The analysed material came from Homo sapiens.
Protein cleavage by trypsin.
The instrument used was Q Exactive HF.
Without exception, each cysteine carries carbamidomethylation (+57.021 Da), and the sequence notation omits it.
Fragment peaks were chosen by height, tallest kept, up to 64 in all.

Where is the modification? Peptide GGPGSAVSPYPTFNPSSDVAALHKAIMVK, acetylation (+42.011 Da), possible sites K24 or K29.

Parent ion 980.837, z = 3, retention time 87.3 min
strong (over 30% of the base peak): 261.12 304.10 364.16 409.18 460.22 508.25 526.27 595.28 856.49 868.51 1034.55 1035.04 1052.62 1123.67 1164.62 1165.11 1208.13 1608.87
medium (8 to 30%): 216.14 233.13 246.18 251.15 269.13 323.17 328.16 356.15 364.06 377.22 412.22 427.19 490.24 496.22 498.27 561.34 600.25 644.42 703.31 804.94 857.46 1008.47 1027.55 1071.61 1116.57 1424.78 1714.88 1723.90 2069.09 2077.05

What is seen for y2 at 246.18, y3 at 377.22 and y5 at 561.34 fits K24 and does not fit K29. K24 is the modified position, so the peptide reads GGPGSAVSPYPTFNPSSDVAALHK(+42.01)AIMVK.

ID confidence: firm
Peak assignments: 233.13 = PY-CO internal, 246.18 = y2, 261.12 = PY internal, 269.13 = b4, 328.16 = a5, 356.15 = b5, 377.22 = y3, 409.18 = b6-H2O, 412.22 = PGSAV internal, 427.19 = b6, 460.22 = PTFN internal, 498.27 = a7, 508.25 = b7-H2O, 526.27 = b7, 561.34 = y5, 595.28 = b8-H2O, 804.94 = y15^2+, 868.51 = y7, 1034.55 = y19^2+, 1052.62 = y9, 1123.67 = y10, 1164.62 = y21^2+, 1208.13 = y22^2+, 1424.78 = y13, 1608.87 = y15